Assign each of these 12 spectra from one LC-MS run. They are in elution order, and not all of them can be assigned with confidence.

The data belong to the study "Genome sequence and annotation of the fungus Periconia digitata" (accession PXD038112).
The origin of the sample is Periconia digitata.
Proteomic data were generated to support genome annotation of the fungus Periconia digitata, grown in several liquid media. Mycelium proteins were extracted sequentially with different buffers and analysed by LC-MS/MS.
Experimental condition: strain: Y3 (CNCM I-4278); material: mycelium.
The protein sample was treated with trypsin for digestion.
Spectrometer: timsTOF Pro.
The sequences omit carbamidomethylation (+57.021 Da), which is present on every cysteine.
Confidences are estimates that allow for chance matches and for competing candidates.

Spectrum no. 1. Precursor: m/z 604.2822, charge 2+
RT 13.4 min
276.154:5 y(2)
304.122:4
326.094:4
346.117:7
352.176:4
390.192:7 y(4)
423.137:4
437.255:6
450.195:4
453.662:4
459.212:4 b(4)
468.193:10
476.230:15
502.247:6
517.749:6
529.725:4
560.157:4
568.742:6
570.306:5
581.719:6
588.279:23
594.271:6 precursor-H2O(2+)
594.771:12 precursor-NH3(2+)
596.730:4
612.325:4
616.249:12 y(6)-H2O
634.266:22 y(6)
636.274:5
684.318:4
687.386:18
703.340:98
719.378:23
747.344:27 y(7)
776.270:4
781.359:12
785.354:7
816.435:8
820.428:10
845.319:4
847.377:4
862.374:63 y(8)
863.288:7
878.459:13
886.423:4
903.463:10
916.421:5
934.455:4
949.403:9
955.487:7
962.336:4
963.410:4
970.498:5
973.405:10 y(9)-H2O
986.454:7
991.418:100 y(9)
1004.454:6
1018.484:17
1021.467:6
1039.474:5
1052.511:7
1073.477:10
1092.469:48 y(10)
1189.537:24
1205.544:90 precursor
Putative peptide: LTEDLDEGGEK isolated at M+2
Confidence: secure, 99%
Measured neutral mass: 1206.550 Da (M+2 peak)

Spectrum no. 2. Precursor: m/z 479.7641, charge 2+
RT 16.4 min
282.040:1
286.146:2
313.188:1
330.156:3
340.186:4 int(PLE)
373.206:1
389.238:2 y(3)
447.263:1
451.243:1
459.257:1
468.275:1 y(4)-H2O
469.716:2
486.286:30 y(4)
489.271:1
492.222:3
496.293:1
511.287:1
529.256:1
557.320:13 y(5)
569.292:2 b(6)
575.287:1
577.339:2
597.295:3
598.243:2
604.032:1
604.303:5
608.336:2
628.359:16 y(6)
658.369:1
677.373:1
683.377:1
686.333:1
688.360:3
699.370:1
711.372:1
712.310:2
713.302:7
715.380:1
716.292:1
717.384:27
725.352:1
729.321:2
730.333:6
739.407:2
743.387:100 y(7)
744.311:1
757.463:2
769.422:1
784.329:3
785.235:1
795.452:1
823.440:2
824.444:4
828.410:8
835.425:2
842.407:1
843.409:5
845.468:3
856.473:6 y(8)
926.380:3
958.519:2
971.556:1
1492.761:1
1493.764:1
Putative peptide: TLDAAPLEK isolated at M+1
Confidence: secure, 99%
Measured neutral mass: 957.514 Da (M+1 peak)

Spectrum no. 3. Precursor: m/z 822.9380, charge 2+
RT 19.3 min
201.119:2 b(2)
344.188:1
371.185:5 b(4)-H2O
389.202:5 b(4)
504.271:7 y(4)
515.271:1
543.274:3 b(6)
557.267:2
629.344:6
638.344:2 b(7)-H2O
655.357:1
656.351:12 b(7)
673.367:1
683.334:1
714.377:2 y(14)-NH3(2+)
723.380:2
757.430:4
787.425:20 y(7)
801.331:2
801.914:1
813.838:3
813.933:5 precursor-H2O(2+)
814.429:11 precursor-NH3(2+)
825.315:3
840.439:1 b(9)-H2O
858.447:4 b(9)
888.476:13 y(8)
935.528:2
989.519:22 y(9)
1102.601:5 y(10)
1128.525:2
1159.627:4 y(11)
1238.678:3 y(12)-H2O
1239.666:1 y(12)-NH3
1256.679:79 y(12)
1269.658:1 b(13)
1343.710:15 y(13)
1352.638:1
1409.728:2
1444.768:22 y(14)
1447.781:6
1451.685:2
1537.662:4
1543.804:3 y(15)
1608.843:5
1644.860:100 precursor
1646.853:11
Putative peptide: TVTSPGITTPSVQTQK
Confidence: secure, 99%
Precursor mass error: -7.0 ppm | Measured neutral mass: 1643.861 Da

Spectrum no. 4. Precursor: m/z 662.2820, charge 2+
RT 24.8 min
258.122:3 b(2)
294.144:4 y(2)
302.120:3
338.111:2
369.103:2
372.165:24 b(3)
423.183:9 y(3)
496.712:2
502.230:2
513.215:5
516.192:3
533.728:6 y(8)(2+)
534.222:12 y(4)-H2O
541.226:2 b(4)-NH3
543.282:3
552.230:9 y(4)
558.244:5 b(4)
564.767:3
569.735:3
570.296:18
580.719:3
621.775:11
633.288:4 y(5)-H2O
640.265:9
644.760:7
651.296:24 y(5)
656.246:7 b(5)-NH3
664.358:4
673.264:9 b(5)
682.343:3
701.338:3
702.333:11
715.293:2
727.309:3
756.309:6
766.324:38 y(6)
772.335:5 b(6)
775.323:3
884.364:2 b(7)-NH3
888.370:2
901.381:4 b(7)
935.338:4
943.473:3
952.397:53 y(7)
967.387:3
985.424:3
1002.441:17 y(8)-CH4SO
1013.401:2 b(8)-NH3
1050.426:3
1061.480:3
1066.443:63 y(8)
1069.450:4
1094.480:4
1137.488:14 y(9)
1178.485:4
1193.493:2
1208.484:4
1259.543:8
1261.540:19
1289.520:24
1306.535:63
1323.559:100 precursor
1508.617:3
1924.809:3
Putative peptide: WANWDVEEM[+15.9949]K
Confidence: secure, 99%
Precursor mass error: -8.1 ppm | Measured neutral mass: 1322.549 Da

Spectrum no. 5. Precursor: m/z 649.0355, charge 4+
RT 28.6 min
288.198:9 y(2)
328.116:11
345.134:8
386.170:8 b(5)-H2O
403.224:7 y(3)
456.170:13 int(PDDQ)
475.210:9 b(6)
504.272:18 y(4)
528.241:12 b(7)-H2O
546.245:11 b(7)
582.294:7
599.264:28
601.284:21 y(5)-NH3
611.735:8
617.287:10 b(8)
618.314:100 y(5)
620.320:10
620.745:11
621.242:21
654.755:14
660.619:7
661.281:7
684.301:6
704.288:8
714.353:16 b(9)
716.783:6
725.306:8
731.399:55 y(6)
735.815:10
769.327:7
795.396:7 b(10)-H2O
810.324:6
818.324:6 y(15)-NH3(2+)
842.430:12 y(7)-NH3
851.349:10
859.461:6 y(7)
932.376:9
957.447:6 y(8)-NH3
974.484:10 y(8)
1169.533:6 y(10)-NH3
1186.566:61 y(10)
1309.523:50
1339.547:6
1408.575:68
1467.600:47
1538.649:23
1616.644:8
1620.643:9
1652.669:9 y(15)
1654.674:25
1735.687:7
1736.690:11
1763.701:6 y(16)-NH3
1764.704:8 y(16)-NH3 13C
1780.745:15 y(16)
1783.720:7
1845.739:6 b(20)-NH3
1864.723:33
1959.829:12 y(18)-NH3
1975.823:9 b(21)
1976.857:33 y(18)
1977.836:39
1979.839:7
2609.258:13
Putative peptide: SGSATAAAPVQDAGAVPDDQLNTDLR and an iron(III) ion in place of three protons (+52.911 Da), position not fixed by the fragments
Confidence: probable, 90%
Measured neutral mass: 2592.113 Da

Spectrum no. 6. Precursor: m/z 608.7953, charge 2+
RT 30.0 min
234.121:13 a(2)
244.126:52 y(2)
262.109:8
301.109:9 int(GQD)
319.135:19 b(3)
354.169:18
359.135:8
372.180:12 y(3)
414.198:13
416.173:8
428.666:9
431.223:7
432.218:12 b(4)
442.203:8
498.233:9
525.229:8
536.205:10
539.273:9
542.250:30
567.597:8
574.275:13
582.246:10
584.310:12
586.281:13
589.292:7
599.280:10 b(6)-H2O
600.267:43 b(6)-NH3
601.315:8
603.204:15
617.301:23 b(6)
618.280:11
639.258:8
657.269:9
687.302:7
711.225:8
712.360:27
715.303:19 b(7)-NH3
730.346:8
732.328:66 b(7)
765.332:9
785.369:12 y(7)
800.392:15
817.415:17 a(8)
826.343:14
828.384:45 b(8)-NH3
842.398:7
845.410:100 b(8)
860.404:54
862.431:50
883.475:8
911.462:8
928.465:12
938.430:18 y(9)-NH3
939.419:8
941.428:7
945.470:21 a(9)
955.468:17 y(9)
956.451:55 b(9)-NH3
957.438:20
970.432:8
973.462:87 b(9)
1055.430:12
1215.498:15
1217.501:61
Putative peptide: NFGIGQDIQPQ
Confidence: secure, 99%
Precursor mass error: -10.1 ppm | Measured neutral mass: 1215.576 Da

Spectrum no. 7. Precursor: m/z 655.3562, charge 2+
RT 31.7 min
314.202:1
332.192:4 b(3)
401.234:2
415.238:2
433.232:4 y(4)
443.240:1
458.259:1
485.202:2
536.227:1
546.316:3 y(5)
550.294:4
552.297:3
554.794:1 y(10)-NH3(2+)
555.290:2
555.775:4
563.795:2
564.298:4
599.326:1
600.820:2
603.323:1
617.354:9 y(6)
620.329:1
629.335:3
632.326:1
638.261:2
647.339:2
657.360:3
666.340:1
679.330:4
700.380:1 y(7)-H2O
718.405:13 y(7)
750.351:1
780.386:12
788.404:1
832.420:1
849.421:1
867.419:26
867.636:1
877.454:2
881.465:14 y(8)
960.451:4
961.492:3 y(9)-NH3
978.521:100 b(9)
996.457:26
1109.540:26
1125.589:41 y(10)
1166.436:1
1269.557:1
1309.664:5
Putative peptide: ALFPYTAITANK
Confidence: secure, 99%
Precursor mass error: -7.6 ppm | Measured neutral mass: 1308.698 Da

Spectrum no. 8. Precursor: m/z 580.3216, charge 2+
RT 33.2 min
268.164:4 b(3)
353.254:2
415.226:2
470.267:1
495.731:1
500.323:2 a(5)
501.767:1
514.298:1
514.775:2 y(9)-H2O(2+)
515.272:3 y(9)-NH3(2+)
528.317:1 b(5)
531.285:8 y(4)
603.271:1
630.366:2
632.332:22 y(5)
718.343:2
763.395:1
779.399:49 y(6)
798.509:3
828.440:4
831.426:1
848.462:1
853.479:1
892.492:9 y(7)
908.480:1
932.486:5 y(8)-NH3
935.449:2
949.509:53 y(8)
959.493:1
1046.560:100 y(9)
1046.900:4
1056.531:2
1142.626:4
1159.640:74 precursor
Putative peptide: LPGLFTLNER
Confidence: secure, 99%
Precursor mass error: -9.5 ppm | Measured neutral mass: 1158.629 Da

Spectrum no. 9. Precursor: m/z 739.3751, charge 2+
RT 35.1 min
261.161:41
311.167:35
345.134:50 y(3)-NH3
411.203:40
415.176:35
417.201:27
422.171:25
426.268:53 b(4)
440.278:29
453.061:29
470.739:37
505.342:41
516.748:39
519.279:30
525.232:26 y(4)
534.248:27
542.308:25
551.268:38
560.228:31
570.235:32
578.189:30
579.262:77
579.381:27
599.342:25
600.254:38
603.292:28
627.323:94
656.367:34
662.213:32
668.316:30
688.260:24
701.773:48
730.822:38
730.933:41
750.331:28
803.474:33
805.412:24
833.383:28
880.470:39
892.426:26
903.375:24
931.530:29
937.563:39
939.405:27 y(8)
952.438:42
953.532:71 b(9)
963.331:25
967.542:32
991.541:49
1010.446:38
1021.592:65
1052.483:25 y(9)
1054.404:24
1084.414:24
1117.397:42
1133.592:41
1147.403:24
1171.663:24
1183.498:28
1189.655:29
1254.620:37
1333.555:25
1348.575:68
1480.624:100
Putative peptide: NIVVIADEVYQTN
Confidence: uncertain, 55%
Next best: another sequence or form - uncertain, 45%
Measured neutral mass: 1476.736 Da

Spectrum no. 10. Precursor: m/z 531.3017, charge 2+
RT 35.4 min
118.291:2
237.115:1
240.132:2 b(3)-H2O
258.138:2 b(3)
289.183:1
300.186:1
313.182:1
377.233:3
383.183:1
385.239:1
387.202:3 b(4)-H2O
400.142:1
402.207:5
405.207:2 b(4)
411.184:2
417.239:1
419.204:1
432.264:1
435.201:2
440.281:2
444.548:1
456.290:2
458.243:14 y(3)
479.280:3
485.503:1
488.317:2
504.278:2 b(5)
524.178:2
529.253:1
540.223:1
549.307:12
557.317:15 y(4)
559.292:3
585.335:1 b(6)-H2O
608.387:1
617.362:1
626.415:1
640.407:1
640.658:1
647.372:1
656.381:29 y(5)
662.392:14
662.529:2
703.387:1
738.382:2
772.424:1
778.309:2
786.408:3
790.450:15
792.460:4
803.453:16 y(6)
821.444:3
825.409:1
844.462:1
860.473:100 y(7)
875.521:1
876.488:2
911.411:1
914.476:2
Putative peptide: SIGFVVPWR isolated at M+1
Confidence: secure, 99%
Measured neutral mass: 1060.589 Da (M+1 peak)

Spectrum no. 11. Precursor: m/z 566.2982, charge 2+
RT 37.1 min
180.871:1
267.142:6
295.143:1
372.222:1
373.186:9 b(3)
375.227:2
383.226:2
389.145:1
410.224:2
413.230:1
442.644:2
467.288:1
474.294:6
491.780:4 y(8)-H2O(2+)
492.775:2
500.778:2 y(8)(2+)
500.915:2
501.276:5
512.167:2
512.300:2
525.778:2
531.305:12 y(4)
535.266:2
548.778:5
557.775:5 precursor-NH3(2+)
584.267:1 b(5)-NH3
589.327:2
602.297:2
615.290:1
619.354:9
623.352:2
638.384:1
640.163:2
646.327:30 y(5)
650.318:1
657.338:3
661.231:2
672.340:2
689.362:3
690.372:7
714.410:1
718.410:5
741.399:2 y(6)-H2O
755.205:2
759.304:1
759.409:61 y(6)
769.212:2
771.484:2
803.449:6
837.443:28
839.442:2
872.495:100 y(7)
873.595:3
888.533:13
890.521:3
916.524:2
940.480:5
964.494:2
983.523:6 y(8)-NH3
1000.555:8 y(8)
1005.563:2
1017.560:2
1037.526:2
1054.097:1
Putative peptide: MQLLDGWLR
Confidence: secure, 99%
Precursor mass error: -7.8 ppm | Measured neutral mass: 1130.582 Da

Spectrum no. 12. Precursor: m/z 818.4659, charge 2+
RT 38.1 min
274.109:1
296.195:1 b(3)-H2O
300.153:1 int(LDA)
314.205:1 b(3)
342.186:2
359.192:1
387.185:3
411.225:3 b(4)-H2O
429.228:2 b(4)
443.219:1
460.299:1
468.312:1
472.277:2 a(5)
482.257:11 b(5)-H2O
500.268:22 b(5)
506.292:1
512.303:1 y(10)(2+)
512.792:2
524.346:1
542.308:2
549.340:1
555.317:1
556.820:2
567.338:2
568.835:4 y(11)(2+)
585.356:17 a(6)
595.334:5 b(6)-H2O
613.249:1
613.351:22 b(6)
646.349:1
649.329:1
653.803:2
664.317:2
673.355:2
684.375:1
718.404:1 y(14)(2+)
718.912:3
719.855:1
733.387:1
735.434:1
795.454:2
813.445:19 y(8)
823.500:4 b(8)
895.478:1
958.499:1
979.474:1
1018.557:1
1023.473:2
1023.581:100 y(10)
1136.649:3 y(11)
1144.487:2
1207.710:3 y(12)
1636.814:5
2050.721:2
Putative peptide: SLLDAIPIPGNSPITK
Confidence: probable, 90%
Precursor mass error: -4.3 ppm | Measured neutral mass: 1634.917 Da